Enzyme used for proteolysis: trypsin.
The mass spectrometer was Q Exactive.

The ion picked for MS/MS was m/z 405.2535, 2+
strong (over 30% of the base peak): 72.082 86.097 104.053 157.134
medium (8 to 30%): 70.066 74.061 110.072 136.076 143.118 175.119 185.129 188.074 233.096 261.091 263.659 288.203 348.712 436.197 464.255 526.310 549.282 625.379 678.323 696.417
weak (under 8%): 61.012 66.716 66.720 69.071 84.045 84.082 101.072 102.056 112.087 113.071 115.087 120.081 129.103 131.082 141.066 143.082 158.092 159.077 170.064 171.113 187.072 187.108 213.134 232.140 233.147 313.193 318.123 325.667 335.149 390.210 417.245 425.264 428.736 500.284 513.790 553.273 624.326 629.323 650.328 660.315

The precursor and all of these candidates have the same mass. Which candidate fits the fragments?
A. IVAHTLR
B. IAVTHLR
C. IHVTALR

It is B, IAVTHLR.

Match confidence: secure, 99%
Fragment annotation: 72.082: imm(V), 74.061: imm(T), 86.097: imm(L/I), 110.072: imm(H), 112.087: imm(R-NH3), 143.118: int AV-CO, 157.134: a2, 158.092: y1-NH3, 171.113: int AV, 175.119: y1, 185.129: b2, 263.659: y4++, 288.203: y2, 313.193: y5++, 348.712: y6++, 425.264: y3, 526.310: y4, 625.379: y5, 696.417: y6